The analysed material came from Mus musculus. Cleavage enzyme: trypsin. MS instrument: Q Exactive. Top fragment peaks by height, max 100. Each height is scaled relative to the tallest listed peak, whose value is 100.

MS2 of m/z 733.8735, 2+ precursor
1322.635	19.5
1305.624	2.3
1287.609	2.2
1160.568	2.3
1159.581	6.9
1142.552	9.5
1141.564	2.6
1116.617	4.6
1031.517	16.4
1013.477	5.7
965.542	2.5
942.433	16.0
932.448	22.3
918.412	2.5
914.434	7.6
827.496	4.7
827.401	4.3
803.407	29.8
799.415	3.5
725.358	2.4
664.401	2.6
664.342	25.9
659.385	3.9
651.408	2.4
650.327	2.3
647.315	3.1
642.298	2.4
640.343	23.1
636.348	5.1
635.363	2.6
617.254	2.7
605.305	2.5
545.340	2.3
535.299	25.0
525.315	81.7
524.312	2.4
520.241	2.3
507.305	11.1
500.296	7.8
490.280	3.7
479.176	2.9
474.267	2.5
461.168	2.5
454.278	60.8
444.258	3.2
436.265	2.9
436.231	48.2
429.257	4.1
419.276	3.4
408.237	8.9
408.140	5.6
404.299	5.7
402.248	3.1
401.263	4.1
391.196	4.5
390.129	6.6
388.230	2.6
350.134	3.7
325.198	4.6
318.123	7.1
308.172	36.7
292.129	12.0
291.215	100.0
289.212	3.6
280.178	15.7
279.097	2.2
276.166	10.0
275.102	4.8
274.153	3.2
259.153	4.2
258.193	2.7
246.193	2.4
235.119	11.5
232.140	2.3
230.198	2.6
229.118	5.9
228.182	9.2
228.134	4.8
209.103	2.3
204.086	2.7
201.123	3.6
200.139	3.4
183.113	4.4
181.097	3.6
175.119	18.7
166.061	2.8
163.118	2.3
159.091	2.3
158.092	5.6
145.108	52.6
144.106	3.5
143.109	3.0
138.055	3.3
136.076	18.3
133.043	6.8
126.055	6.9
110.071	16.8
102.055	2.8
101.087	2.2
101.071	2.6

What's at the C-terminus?
Lysine, K.

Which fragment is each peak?
101.07 is immonium Q | 102.06 is immonium E | 136.08 is immonium Y | 145.11 is tag ion | 200.14 is QV-CO internal | 201.12 is VE-CO internal | 228.13 is QV internal | 229.12 is VE internal | 279.10 is YD internal | 280.18 is a1 | 291.22 is y1 | 308.17 is b1 | 350.13 is YDA internal | 390.13 is EYD-H2O internal | 408.14 is EYD internal | 408.24 is a2 | 436.23 is b2 | 436.27 is y2-H2O | 454.28 is y2 | 479.18 is EYDA internal | 507.31 is a3 | 520.24 is QVEY internal | 525.32 is y3 | 535.30 is b3 | 636.35 is a4 | 640.34 is y4 | 647.32 is b4-NH3 | 664.34 is b4 | 725.36 is p-NH3++ | 799.42 is a5 | 803.41 is y5 | 827.40 is b5 | 914.43 is y6-H2O | 932.45 is y6 | 942.43 is b6 | 1013.48 is b7 | 1031.52 is y7 | 1141.56 is y8-H2O | 1142.55 is y8-NH3 | 1159.58 is y8

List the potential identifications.
(itraq4)-YQVEYDAYK(itraq4) [0.99]

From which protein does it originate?
Transmembrane protein 11, mitochondrial (Tmem11, Q8BK08), residues 132 to 140.

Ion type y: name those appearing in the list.
y1, y2, y3, y4, y5, y6, y7 and y8.

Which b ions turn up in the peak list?
b1, b2, b3, b4, b5, b6 and b7.